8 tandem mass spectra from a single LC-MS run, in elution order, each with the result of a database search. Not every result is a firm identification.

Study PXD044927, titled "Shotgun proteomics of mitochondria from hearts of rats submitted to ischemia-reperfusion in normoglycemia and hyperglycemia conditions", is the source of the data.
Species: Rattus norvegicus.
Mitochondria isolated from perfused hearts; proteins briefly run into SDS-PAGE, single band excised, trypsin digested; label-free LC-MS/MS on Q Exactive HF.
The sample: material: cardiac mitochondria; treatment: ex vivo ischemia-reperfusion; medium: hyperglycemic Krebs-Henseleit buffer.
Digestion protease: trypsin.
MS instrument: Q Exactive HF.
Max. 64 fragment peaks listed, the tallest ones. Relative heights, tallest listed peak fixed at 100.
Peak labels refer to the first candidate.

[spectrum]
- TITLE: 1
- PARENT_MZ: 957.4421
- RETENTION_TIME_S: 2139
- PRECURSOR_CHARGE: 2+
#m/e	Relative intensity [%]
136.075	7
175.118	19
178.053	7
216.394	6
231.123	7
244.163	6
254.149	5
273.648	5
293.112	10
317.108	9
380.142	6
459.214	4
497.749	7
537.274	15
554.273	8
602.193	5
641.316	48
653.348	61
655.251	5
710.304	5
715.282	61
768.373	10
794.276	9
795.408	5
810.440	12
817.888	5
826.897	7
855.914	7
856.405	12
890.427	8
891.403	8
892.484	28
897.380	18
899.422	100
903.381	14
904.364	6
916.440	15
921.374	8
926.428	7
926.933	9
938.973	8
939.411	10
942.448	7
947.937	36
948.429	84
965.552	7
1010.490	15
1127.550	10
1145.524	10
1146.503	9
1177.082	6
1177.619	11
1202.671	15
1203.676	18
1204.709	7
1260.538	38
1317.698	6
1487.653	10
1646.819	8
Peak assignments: 175.12 (y(1)), 554.27 (y(6)), 653.35 (y(7)), 768.37 (y(8)), 1010.49 (y(10)), 641.32 (y(12) 2+), 855.91 (y(17) 2+), 899.42 (y(18) 2+), 317.11 (b(4)), 903.38 (b(9)), 1145.52 (b(11)), 1260.54 (b(12)), 1487.65 (b(15)), 890.43 (y(18)-H2O 2+), 947.94 (prec-H2O 2+), 948.43 (prec-NH3 2+)
Peptide call: DSGGISDRDLEDVAGHGGR as its M+1 isotope (prob. 99%)
Modifications: none | Chemical formula: C75H121N27O32 | Residues whose order the peaks leave open: I5-D7, R8-D9, L10-E11, A14-G15, H16-G18

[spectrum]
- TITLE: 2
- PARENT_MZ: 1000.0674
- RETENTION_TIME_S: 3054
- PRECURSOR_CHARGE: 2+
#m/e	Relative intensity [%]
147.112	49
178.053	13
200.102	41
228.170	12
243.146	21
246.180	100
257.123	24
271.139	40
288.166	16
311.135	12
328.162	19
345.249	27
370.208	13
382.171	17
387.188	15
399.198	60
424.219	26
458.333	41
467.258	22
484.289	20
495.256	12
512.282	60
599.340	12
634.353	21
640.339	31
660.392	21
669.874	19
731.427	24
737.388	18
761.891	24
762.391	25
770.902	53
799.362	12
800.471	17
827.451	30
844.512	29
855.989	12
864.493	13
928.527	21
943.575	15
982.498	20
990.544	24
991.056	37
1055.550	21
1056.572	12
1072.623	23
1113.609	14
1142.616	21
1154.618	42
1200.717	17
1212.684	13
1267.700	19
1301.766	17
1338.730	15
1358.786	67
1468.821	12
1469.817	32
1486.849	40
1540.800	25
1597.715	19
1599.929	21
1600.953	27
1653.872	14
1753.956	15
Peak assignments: 147.11 (y(1)), 246.18 (y(2)), 345.25 (y(3)), 458.33 (y(4)), 660.39 (y(6)), 731.43 (y(7)), 844.51 (y(8)), 943.58 (y(9)), 1072.62 (y(10)), 1200.72 (y(11)), 1301.77 (y(12)), 1358.79 (y(13)), 1486.85 (y(14)), 1599.93 (y(15)), 800.47 (y(15) 2+), 864.49 (y(16) 2+), 928.53 (y(18) 2+), 200.10 (b(3)), 271.14 (b(4)), 399.20 (b(5)), 512.28 (b(6)), 640.34 (b(7)), 1055.55 (b(11)), 1154.62 (b(12)), 1267.70 (b(13)), 634.35 (b(13) 2+), 1338.73 (b(14)), 669.87 (b(14) 2+), 1540.80 (b(16)), 770.90 (b(16) 2+), 1653.87 (b(17)), 827.45 (b(17) 2+), 228.17 (y(2)-H2O), 1468.82 (y(14)-H2O), 1469.82 (y(14)-NH3), 855.99 (y(16)-NH3 2+), 382.17 (b(5)-NH3), 495.26 (b(6)-NH3), 761.89 (b(16)-H2O 2+), 762.39 (b(16)-NH3 2+), 243.15 (a(4)), 484.29 (a(6)), 991.06 (prec-NH3 2+), 257.12 (int GAQ), 328.16 (int AGAQ), 370.21 (int QIQ), 387.19 (int LASD)
Peptide call: AAGAQIQGTKEVLASDLVVK as its M+1 isotope (prob. 99%)
Modifications: none | Chemical formula: C87H152N24O29 | Residues whose order the peaks leave open: S15-D16

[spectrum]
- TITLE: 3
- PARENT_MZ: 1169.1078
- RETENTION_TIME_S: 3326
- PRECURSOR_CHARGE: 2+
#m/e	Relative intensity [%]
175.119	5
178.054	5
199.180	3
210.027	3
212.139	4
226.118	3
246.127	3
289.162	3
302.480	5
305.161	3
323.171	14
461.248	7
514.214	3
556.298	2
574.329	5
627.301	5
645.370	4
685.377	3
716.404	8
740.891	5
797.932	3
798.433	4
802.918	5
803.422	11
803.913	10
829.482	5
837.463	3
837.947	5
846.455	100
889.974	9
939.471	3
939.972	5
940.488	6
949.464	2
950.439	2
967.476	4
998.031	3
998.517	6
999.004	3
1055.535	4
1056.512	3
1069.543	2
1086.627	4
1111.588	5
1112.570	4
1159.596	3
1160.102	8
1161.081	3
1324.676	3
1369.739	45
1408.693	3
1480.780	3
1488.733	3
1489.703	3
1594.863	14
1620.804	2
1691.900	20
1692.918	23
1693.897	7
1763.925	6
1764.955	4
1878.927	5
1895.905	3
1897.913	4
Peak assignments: 175.12 (y(1)), 289.16 (y(3)), 461.25 (y(5)), 574.33 (y(6)), 645.37 (y(7)), 716.40 (y(8)), 829.48 (y(9)), 1086.63 (y(11)), 1369.74 (y(14)), 685.38 (y(14) 2+), 1594.86 (y(16)), 797.93 (y(16) 2+), 1691.90 (y(17)), 846.46 (y(17) 2+), 889.97 (y(18) 2+), 940.49 (y(19) 2+), 1055.54 (y(21) 2+), 967.48 (b(9)), 1620.80 (b(15)), 1480.78 (y(15)-NH3), 740.89 (y(15)-NH3 2+), 837.46 (y(17)-H2O 2+), 837.95 (y(17)-NH3 2+), 627.30 (b(6)-H2O), 949.46 (b(9)-H2O), 950.44 (b(9)-NH3), 1489.70 (b(14)-H2O), 199.18 (a(2)), 1159.60 (prec-H2O 2+), 1160.10 (prec-NH3 2+), 226.12 (int PQ), 323.17 (int PPQ), 798.43 (y(16) 2+ isotope)
Peptide call: ILDDTSPPQPGEEKLAALTAGGR as its M+1 isotope (prob. 99%)
Modifications: none | Chemical formula: C100H166N28O36 | Residues whose order the peaks leave open: P8-Q9, P10-E12, E13-K14, T19-A20

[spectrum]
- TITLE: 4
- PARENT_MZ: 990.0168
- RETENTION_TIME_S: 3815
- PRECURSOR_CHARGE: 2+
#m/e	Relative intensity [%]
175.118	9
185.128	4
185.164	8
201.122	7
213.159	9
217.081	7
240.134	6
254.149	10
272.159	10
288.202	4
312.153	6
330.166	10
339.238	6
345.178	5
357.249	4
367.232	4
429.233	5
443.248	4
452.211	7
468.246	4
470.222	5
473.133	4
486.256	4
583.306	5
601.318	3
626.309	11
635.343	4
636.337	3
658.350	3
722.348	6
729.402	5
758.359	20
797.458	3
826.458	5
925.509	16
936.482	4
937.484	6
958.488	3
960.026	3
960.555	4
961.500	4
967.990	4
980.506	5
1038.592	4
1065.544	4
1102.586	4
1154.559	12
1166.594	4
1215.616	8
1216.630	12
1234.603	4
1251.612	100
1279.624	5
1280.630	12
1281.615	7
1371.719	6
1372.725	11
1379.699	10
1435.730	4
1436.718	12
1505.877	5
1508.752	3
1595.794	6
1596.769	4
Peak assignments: 175.12 (y(1)), 288.20 (y(2)), 722.35 (y(6)), 936.48 (y(8)), 583.31 (y(10) 2+), 1280.63 (y(11)), 1379.70 (y(12)), 1436.72 (y(13)), 213.16 (b(2)), 429.23 (b(4)), 658.35 (y(6)-CH4SO), 185.16 (a(2)), 980.51 (prec-H2O 2+), 937.48 (y(8) isotope)
Peptide call: VLSELGVN[Deamidated]TQTLSAM[Oxidation]EIR as its M+1 isotope (prob. 65%) / VLSELGVNTQ[Deamidated]TLSAM[Oxidation]EIR as its M+1 isotope (prob. 20%)

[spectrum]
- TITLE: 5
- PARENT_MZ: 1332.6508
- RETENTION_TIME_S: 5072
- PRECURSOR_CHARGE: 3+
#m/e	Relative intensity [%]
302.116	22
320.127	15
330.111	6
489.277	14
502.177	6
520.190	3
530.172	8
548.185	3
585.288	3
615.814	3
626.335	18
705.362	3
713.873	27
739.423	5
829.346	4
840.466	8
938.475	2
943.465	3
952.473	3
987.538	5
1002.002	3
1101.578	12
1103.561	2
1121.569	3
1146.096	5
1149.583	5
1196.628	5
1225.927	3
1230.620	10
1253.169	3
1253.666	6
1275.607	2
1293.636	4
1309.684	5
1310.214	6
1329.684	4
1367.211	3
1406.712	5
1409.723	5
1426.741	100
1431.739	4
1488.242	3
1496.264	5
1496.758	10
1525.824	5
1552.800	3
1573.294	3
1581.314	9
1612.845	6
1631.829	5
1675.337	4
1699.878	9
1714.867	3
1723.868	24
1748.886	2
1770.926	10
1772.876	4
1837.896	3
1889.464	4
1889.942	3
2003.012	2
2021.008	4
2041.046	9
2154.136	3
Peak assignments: 489.28 (y(5)), 626.34 (y(6)), 739.42 (y(7)), 840.47 (y(8)), 987.54 (y(9)), 1101.58 (y(10)), 1230.62 (y(11)), 615.81 (y(11) 2+), 1329.68 (y(12)), 1426.74 (y(13)), 713.87 (y(13) 2+), 1525.82 (y(14)), 1612.85 (y(15)), 1699.88 (y(16)), 1770.93 (y(17)), 2041.05 (y(20)), 2154.14 (y(21)), 1146.10 (y(22) 2+), 1196.63 (y(23) 2+), 1253.17 (y(24) 2+), 1309.68 (y(25) 2+), 1367.21 (y(26) 2+), 1431.74 (y(27) 2+), 1496.26 (y(28) 2+), 1552.80 (y(29) 2+), 1581.31 (y(30) 2+), 1631.83 (y(31) 2+), 1675.34 (y(32) 2+), 1723.87 (y(33) 2+), 1837.90 (y(34) 2+), 320.13 (b(3)), 548.19 (b(4)), 1409.72 (y(13)-NH3), 705.36 (y(13)-NH3 2+), 1714.87 (y(33)-H2O 2+), 302.12 (b(3)-H2O), 530.17 (b(4)-H2O), 1275.61 (b(24)-H2O 2+), 520.19 (a(4)), 330.11 (int TC[Nethylmaleimide]), 585.29 (int PSTGLE), 1253.67 (y(24) 2+ isotope), 1496.76 (y(28) 2+ isotope)
Peptide call: SMTC[Nethylmaleimide]PSTGLEEDILTHIGNVASSVPVENFTIHGGLSR as its M+2 isotope (prob. 99%)
Modifications: N-ethylmaleimide on C4 | Chemical formula: C171H273N47O59S2 | Residues whose order the peaks leave open: S1-T3, G18-V20, G33-R37

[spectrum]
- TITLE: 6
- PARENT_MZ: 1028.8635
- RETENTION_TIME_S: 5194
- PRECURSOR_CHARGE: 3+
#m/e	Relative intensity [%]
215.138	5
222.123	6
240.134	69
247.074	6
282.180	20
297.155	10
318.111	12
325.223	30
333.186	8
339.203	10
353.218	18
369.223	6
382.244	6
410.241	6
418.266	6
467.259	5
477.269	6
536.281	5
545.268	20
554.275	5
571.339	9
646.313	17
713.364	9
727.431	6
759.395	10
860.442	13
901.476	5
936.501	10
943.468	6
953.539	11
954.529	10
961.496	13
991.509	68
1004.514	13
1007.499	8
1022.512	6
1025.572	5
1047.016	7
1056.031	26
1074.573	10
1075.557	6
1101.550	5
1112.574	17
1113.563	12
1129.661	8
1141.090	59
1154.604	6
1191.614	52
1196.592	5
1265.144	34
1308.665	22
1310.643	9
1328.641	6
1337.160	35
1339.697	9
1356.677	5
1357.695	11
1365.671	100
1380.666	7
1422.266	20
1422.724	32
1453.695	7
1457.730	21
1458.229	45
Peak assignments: 571.34 (y(4)), 727.43 (y(5)), 953.54 (y(7)), 477.27 (y(7) 2+), 991.51 (y(16) 2+), 1056.03 (y(17) 2+), 1112.57 (y(18) 2+), 1141.09 (y(19) 2+), 1191.61 (y(20) 2+), 1265.14 (y(21) 2+), 1308.67 (y(22) 2+), 1337.16 (y(23) 2+), 1365.67 (y(24) 2+), 1457.73 (y(26) 2+), 1004.51 (y(27) 3+), 240.13 (b(3)), 353.22 (b(4)), 410.24 (b(5)), 467.26 (b(6)), 1101.55 (b(12)), 936.50 (y(7)-NH3), 1196.59 (y(9)-NH3), 1453.70 (y(11)-NH3), 1047.02 (y(17)-H2O 2+), 1328.64 (y(23)-NH3 2+), 1356.68 (y(24)-H2O 2+), 222.12 (b(3)-H2O), 536.28 (b(7)-H2O), 325.22 (a(4)), 382.24 (a(5)), 1022.51 (prec-NH3 3+), 282.18 (int PAL), 339.20 (int PALG), 1458.23 (y(26) 2+ isotope)
Peptide call: APALGGSFTGLEPMGLIWAMEPERPLWR as its M+2 isotope (prob. 99%)
Modifications: none | Chemical formula: C142H216N36O37S2 | Residues whose order the peaks leave open: P13-E21, P22-E23, P25-R28

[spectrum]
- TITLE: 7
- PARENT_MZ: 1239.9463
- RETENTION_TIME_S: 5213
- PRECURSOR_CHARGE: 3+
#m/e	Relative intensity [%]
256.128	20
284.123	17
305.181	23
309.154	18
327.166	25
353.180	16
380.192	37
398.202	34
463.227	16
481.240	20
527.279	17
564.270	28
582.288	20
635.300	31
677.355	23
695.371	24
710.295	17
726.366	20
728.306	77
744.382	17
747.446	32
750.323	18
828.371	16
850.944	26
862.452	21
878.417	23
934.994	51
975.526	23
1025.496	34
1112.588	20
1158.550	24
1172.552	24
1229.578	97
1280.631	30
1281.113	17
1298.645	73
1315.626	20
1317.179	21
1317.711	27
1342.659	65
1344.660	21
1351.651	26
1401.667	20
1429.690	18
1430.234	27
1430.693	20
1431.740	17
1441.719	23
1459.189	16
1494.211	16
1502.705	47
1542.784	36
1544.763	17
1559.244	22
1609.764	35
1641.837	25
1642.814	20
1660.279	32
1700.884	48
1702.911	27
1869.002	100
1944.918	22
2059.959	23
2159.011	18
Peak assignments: 305.18 (y(3)), 564.27 (y(6)), 635.30 (y(7)), 750.32 (y(8)), 878.42 (y(9)), 1025.50 (y(10)), 1172.55 (y(11)), 1342.66 (y(13)), 1441.72 (y(14)), 1542.78 (y(15)), 1641.84 (y(16)), 1944.92 (y(19)), 2059.96 (y(20)), 2159.01 (y(21)), 1315.63 (y(26) 2+), 1401.67 (y(28) 2+), 1459.19 (y(29) 2+), 1502.71 (y(30) 2+), 1559.24 (y(31) 2+), 1609.76 (y(32) 2+), 1660.28 (y(33) 2+), 256.13 (b(3)), 327.17 (b(4)), 398.20 (b(5)), 1158.55 (b(13)), 1229.58 (b(14)), 1494.21 (y(30)-NH3 2+), 309.15 (b(4)-H2O), 380.19 (b(5)-H2O), 481.24 (b(6)-H2O), 582.29 (b(7)-H2O), 695.37 (b(8)-H2O)
Peptide call: TGPAATTLSDTAAAESLVDSSEVTVIGFFKDAGSDSAK as its M+1 isotope (prob. 99%)
Modifications: none | Chemical formula: C159H254N40O62 | Residues whose order the peaks leave open: T1-P3, T11-A12, E15-L17, S20-E22, I26-G27, G33-D35, S36-K38

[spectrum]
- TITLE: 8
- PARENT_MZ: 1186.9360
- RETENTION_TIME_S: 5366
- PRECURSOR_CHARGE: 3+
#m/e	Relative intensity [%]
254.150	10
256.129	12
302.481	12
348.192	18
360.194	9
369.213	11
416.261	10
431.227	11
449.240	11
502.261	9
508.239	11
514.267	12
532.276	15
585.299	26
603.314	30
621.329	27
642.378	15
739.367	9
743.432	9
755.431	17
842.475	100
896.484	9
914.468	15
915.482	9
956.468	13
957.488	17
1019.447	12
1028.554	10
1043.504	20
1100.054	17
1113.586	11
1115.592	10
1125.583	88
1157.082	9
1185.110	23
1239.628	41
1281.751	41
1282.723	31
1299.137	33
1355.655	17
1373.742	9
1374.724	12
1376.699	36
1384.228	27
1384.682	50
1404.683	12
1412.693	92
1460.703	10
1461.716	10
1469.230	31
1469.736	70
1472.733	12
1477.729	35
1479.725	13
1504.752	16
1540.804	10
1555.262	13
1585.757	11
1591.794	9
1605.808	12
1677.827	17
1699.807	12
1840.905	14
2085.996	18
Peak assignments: 416.26 (y(4)), 755.43 (y(7)), 842.48 (y(8)), 957.49 (y(9)), 1028.55 (y(10)), 1125.58 (y(11)), 1239.63 (y(12)), 1376.70 (y(13)), 1477.73 (y(14)), 739.37 (y(14) 2+), 1677.83 (y(16)), 1840.91 (y(17)), 956.47 (y(18) 2+), 2086.00 (y(20)), 1043.50 (y(20) 2+), 1100.05 (y(21) 2+), 1185.11 (y(23) 2+), 1299.14 (y(24) 2+), 1355.66 (y(25) 2+), 1412.69 (y(27) 2+), 1469.23 (y(28) 2+), 1504.75 (y(29) 2+), 1555.26 (y(30) 2+), 1605.81 (y(31) 2+), 348.19 (b(3)), 449.24 (b(4)), 621.33 (b(6)), 369.21 (y(7)-H2O 2+), 1460.70 (y(14)-NH3), 431.23 (b(4)-H2O), 532.28 (b(5)-H2O), 603.31 (b(6)-H2O), 1461.72 (y(14)-NH3 isotope), 1469.74 (y(28) 2+ isotope)
Peptide call: AYITTALGGLC[Nethylmaleimide]GLISSAYSITHNPADSPLEAVAR as its M+1 isotope (prob. 99%)
Modifications: N-ethylmaleimide on C11 | Chemical formula: C157H249N41O51S | Residues whose order the peaks leave open: A1-I3, G12-L13, S19-I20, P28-E30, A31-R34